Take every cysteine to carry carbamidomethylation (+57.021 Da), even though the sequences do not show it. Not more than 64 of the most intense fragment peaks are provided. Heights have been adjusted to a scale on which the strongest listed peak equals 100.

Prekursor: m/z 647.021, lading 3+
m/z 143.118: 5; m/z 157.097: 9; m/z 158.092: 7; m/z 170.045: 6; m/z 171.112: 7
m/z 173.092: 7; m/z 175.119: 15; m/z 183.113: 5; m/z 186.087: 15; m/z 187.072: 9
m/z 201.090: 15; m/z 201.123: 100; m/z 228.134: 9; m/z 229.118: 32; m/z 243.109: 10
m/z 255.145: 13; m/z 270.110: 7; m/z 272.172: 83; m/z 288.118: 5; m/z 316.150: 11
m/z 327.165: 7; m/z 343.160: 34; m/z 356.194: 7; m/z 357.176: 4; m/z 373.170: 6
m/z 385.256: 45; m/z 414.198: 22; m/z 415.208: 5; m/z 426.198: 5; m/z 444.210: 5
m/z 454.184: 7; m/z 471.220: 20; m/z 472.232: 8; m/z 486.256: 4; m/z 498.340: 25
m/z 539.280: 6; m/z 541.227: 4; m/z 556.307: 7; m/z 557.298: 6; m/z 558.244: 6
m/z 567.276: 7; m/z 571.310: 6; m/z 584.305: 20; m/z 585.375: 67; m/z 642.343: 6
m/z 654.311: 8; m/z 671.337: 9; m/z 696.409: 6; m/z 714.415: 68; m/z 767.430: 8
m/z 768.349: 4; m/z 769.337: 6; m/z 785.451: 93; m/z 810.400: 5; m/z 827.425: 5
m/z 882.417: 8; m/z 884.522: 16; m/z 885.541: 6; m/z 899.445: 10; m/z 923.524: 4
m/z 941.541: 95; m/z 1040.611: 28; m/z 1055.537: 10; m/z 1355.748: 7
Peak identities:
mz,ion
201.123,a2
941.541,y9
785.451,y7
272.172,y2
714.415,y6
585.375,y5
385.256,y3
343.160,b3
229.118,b2
1040.611,y10
498.340,y4
414.198,b4
471.220,b5
584.305,b6
884.522,y8
175.119,y1
186.087,int. NA
255.145,y2-NH3
316.150,int. ISD
899.445,b9
243.109,int. NAG
1055.537,b11
671.337,b7
157.097,int. VG
228.134,int. IN
882.417,b9-NH3
654.311,b7-NH3
171.112,int. GI
1355.748,y13
270.110,int. AES-H2O
356.194,int. INAG
567.276,b6-NH3
556.307,a6
158.092,y1-NH3
696.409,y6-H2O
769.337,b8-NH3
373.170,int. GISD
143.118,int. GI-CO
288.118,int. AES
923.524,y9-H2O
357.176,int. GVAE
768.349,b8-H2O
Putative peptide: DINAGISDIVGVAESLIPR
ID confidence: near certain
PTMs: none | Elemental formula: C84H143N23O29 | Calculated mass: 1938.0422 Da | Intensity explained: 87% | Bond coverage: 16 of 18 | Source protein: Uncharacterized protein (PSYICH_LOCUS9767, A0A9P0D0B8) | Residues: 27-45 | Taxon: Psylliodes chrysocephalus | Measured neutral mass: 1938.041 Da | Peptide ends: one end was not made by the enzyme | Stretches of unproven order: D1-I2, D8-I9

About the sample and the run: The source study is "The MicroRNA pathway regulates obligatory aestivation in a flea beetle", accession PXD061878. The sample material stems from Psylliodes chrysocephalus. Experimental condition: material: whole body, adult females (pool of 4). Enzyme: trypsin. Fragmentation by HCD; spectra measured on Q Exactive.